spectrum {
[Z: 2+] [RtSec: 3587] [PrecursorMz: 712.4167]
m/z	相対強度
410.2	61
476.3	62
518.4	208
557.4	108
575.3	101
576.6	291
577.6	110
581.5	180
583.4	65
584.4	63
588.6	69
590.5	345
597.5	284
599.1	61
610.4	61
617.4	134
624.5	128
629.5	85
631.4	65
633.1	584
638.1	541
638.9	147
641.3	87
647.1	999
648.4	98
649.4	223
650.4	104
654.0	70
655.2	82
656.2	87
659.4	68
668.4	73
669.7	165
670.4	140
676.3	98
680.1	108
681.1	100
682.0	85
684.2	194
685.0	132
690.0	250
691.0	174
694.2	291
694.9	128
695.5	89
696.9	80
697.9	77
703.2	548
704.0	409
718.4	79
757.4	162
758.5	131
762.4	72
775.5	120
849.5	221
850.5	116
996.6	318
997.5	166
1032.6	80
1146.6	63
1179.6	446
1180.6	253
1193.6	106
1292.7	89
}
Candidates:
  VNTLFSIKEFIL	near certain
Modified residues: none
Formula: C69H110N14O18
Calculated monoisotopic mass: 1422.8123 Da
Error: +4.6 ppm
Matched intensity: 43%
Bonds covered: 7 of 11
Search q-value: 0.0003
Peptide ends: one end was not made by the enzyme
Order taken from the database: V1-L4, K8-E9
Peak assignments: 410.2 = b4-H2O; 557.4 = b5-H2O; 575.3 = b5; 590.5 = b10^2; 631.4 = y5-H2O; 647.1 = b11^2; 649.4 = y5; 650.4 = y5 13C; 654.0 = y11-H2O^2; 703.2 = p-H2O^2; 757.4 = b7-H2O; 762.4 = y6; 775.5 = b7; 849.5 = y7; 850.5 = y7 13C; 996.6 = y8; 997.5 = y8 13C; 1032.6 = b9; 1179.6 = b10; 1180.6 = b10 13C; 1193.6 = y10-NH3; 1292.7 = b11

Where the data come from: Experimental condition: run type: standard; material: synthetic tryptic peptide pool. Instrument used: Orbitrap Fusion ETD. Fragmentation used: CID. The fragment scans are low resolution (about ±0.5 m/z). The sample consists of synthetic peptides.